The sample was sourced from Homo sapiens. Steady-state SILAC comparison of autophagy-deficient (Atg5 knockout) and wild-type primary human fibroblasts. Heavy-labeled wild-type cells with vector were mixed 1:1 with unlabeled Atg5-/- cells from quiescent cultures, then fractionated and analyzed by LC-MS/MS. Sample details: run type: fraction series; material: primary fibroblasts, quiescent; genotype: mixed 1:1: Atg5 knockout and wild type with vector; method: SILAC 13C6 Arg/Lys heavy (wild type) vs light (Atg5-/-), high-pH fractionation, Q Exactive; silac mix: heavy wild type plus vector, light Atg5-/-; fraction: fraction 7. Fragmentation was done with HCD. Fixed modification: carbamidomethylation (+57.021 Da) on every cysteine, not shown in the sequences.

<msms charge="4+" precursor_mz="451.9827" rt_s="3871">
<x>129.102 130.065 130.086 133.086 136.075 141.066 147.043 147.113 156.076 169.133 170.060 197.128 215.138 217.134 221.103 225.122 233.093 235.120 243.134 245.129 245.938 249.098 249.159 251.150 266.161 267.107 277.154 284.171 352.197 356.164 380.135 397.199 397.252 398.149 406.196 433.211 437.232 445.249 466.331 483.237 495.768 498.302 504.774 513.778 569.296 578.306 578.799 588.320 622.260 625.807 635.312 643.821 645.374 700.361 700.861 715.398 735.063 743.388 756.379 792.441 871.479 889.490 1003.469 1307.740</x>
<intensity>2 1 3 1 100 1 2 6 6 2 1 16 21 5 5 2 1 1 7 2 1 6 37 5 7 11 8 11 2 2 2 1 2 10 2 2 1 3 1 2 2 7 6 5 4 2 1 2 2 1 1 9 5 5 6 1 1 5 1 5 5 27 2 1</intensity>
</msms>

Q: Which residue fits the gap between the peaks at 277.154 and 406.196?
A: Gap of 129.042 observed, consistent with residue mass 129.043 for glutamate (E).

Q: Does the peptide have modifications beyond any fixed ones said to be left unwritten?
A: Negative.

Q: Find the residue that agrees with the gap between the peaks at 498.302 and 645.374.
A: The two peaks differ by 147.072; this matches phenylalanine (F), residue mass 147.068.

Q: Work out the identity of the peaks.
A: 136.075 is imm Y, 249.159 is a(2), 889.490 is y(7), 215.138 is internal TL, 197.128 is internal TL-H2O, 267.107 is internal EH, 284.171 is y(2), 398.149 is internal MEH, 643.821 is y(10)++, 277.154 is b(2), 266.161 is y(2)-H2O, 243.134 is internal LE, 498.302 is y(4), 700.861 is y(11)++ isotope, 147.113 is y(1), 249.098 is internal EH-H2O, 504.774 is y(8)-H2O++, 871.479 is y(7)-H2O, 513.778 is y(8)++, 645.374 is y(5), 792.441 is y(6), 743.388 is internal PFFTLH, 700.361 is y(11)++, 251.150 is internal LH, 569.296 is y(9)-H2O++, 130.086 is y(1)-NH3, 445.249 is y(7)++, 129.102 is y(1)-H2O, 406.196 is b(3), 245.129 is internal LM, 578.306 is y(9)++, 225.122 is internal LE-H2O, 397.252 is y(3), 380.135 is internal MEH-H2O, 352.197 is internal TLH, 235.120 is internal HP, 635.312 is y(10)-NH3++

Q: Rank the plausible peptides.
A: YLELMEHPFFTLHK (prob. 99%)

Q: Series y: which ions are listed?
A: y1, y2, y3, y4, y5, y6, y7, y8, y9, y10 and y11.

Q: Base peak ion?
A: At m/z 136.075: imm Y, corresponding to the immonium ion of tyrosine.